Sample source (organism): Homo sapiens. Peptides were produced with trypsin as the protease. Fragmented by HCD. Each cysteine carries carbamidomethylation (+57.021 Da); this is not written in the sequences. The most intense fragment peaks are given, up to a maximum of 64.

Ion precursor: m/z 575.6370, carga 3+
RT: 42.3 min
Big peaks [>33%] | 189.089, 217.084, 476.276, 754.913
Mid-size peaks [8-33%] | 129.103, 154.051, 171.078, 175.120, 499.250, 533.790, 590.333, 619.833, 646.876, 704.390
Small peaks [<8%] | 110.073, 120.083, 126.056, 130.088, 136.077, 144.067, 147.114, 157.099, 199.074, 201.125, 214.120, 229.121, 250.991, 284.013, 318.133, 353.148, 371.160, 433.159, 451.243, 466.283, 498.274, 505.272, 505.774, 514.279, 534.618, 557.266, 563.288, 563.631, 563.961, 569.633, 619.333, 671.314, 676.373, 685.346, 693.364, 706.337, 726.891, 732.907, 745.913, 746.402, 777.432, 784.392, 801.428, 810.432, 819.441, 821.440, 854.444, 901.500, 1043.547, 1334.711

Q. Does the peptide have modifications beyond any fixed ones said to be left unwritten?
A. No reportable modification.

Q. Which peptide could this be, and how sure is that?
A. SETDLLDIRSEYKR [firm, 99%]

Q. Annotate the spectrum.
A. 754.913 = y12++, 476.276 = y7++, 189.089 = a2+, 217.084 = b2+, 704.390 = y11++, 646.876 = y10++, 590.333 = y9++, 175.120 = y1+, 533.790 = y8++, 569.633 = parent-H2O+++, 810.432 = y13-H2O++, 819.441 = y13++, 746.402 = y12-NH3++, 136.077 = imm Y, 466.283 = y3+, 199.074 = b2-H2O+, 201.125 = int DL-CO, 318.133 = b3+, 433.159 = b4+, 745.913 = y12-H2O++, 229.121 = int DL, 1043.547 = b9+, 821.440 = y6-NH3+

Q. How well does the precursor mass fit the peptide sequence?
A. That is an error of +8.7 ppm, since the calculated m/z is 575.6320.

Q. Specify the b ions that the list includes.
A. b2, b3, b4 and b9.

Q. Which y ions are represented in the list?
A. y1, y3, y7, y8, y9, y10, y11, y12 and y13.

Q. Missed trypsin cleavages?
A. 2 (after R9 and K13).